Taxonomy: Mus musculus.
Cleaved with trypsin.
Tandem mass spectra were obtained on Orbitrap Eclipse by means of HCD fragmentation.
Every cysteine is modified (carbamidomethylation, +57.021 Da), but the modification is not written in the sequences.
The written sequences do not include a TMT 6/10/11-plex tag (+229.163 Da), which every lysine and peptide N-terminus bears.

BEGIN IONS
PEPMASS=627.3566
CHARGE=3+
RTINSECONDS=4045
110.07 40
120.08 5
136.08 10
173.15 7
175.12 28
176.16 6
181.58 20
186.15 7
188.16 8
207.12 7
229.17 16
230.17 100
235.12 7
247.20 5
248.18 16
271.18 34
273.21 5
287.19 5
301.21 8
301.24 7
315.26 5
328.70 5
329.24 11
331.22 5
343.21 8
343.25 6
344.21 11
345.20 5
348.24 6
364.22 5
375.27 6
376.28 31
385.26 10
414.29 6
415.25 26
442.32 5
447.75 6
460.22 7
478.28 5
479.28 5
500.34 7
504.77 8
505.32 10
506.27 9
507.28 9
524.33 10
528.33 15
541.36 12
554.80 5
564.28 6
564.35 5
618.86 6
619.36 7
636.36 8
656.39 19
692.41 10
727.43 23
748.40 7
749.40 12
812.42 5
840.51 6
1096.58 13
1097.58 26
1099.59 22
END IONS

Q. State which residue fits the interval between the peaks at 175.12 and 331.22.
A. The separation is 156.10, consistent with arginine (R) at residue mass 156.10.

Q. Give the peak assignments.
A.
| m/z | ion |
|---|---|
| 175.12 | y1 +R |
| 331.22 | y2 +R |
| 541.36 | y4 +PI |
| 271.18 | y4++ |
| 328.70 | y5++ +D |
| 287.19 | b1 +G |
| 415.25 | b2 +Q |
| 528.33 | b3 +I |
| 656.39 | b4 +Q |
| 727.43 | b5 +A |
| 840.51 | b6 +L |
| 524.33 | y4-NH3 |
| 500.34 | a3 |
| 230.17 | tag ion |

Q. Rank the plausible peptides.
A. GQIQALASPEDPIRR
Assignment confidence: 99%

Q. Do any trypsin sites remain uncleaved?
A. missed=1; after R14.

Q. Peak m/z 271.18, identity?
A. The identity of the m/z 271.18 peak is y4++: the last 4 residues (PIRR), charge 2+.